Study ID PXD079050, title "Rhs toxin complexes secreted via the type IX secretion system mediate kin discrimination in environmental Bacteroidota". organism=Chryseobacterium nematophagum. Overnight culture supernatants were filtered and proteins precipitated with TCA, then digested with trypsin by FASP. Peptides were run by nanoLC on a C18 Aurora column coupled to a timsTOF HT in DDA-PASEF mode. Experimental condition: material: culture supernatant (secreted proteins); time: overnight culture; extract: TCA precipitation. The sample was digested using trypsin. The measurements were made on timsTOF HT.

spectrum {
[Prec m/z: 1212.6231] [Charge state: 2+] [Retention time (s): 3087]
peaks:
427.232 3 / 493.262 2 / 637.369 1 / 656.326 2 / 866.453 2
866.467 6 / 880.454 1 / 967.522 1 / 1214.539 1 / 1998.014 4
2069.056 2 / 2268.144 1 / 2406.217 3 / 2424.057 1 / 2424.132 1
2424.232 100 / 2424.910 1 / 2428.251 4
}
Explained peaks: [(427.232, "b5"), (493.262, "y5"), (637.369, "b7"), (656.326, "y6"), (866.467, "y8"), (880.454, "b9"), (967.522, "y9"), (1998.014, "y18"), (2069.056, "y19"), (2268.144, "y21"), (2424.232, "prec")]
Peptide: GVAQAPINELDFTTTPIYSTGTK
P(correct): 90%
Modified residues: none
Backbone bonds with an ion: 9 of 22
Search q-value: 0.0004
Stretches of unproven order: G1-V2, A3-Q4, P6-I7, N8-E9, L10-T14, P16-I17, S19-K23